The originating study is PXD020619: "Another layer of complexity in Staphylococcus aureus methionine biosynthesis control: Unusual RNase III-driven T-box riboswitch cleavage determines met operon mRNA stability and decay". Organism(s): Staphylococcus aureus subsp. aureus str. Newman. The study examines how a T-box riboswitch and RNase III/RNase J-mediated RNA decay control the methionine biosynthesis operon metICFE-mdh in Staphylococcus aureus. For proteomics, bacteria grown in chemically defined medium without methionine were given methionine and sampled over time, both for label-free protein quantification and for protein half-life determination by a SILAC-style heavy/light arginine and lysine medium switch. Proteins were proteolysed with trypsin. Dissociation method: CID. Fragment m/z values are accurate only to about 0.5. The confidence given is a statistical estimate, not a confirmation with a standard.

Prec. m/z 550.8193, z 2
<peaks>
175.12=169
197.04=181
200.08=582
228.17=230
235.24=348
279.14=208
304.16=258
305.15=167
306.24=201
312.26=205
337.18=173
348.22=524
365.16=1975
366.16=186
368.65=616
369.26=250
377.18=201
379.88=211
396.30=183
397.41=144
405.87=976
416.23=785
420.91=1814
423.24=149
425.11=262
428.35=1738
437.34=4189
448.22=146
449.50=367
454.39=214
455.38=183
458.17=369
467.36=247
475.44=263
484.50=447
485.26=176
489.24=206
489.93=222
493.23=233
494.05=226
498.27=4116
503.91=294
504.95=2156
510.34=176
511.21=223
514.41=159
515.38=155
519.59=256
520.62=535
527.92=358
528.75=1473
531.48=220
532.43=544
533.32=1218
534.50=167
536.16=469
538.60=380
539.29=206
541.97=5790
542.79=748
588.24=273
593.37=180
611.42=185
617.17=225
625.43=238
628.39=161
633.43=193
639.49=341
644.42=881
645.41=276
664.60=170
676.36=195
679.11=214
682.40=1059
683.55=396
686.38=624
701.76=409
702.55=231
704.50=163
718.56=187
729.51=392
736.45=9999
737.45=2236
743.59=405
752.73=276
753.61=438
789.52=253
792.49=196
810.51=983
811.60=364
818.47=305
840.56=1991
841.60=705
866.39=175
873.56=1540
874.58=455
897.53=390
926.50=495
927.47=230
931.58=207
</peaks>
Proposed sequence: [+57.0215]-GLHPTLIHR [fair]
Neutral mass: 1099.624 Da
Ion assignments:
ion	m/z
a(2)	200.08
b(2)	228.17
y(2)	312.26
b(3)	365.16
b(3) isotope	366.16
y(7)-H2O++	428.35
y(7)++	437.34
prec-H2O++	541.97
y(5)	639.49
y(6)	736.45
y(6) isotope	737.45
b(7)	789.52
y(7)	873.56
y(7) isotope	874.58
b(8)	926.50
b(8) isotope	927.47